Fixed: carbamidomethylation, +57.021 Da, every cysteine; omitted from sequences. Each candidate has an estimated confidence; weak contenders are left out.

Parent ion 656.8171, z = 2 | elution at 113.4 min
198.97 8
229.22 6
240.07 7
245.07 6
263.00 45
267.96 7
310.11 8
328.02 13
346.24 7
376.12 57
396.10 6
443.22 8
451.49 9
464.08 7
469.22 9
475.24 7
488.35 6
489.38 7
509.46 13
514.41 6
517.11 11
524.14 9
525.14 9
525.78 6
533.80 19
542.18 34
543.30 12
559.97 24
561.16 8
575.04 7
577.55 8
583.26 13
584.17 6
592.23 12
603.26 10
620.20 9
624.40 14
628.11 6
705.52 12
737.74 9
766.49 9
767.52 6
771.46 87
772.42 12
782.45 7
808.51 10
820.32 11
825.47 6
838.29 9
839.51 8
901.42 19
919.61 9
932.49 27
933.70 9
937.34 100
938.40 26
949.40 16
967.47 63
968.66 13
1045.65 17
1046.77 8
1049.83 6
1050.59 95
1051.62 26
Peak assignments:
| m/z | ion |
|---|---|
| 198.97 | b2-H2O |
| 245.07 | y2-H2O |
| 263.00 | y2 |
| 328.02 | b3-H2O |
| 376.12 | y3 |
| 443.22 | b4 |
| 475.24 | y4 |
| 524.14 | b5-H2O |
| 542.18 | b5 |
| 543.30 | b5 isotope |
| 771.46 | y7 |
| 772.42 | y7 isotope |
| 820.32 | b8-H2O |
| 838.29 | b8 |
| 937.34 | b9 |
| 938.40 | b9 isotope |
| 967.47 | y9 |
| 968.66 | y9 isotope |
| 1050.59 | b10 |
| 1051.62 | b10 isotope |
Candidate sequences:
1. [Acetyl]-SSEPVPQAVIDE 0.99
Chemical formula: C56H89N13O23
Calculated monoisotopic mass: 1311.6194 Da
Precursor mass error: +0.2 ppm
Cleavages seen: 6 of 11
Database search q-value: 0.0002
Protein match: Deoxyhypusine hydroxylase (lia1, Q9P6K9)
Taxon: Schizosaccharomyces pombe
Order taken from the database: S1-E3, P6-A8, D11-E12

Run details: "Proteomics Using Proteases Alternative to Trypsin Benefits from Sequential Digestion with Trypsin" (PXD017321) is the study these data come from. Derived from Schizosaccharomyces pombe OY26. Conditions of this sample: strain: oy26; material: whole cell lysate; extract: in-gel digest with GluC. Digestion of the proteins employed Glu-C. The fragmentation method was CID, and the measurements were made on LTQ Orbitrap Elite. Fragments were measured at unit resolution, so match them within 0.5 m/z.